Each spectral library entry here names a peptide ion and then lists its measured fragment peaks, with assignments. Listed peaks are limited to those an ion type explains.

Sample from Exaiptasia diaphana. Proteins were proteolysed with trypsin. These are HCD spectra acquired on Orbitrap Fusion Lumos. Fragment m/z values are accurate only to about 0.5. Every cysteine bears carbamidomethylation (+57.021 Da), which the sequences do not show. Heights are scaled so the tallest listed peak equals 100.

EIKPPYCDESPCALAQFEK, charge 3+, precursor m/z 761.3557
120.11	44	immonium F
129.11	100	y1-H2O
136.06	47	immonium Y
147.09	30	y1
215.09	26	a2
258.10	24	y2-H2O
276.09	18	y2
532.39	55	y9 2+
622.22	26	y5
710.25	21	b6-H2O
735.28	27	y6
806.31	31	y7
831.26	21	b14 2+
956.46	18	y16 2+
966.38	29	y8
967.35	20	y8 13C
1063.39	55	y9
1064.37	31	y9 13C
Est. probability: 0.99

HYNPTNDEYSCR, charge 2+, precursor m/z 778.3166
175.16	16	y1
273.02	50	a2
301.03	81	b2
397.15	62	b3-H2O
415.12	17	b3
571.38	18	y9 2+
585.04	12	y4 or a5
697.13	12	y5-NH3
714.28	52	y5
715.15	12	y5 13C
1044.21	17	y8
1141.35	100	y9
1142.36	61	y9 13C
1255.37	62	y10
1256.36	32	y10 13C
1418.47	16	y11
Est. probability: 0.99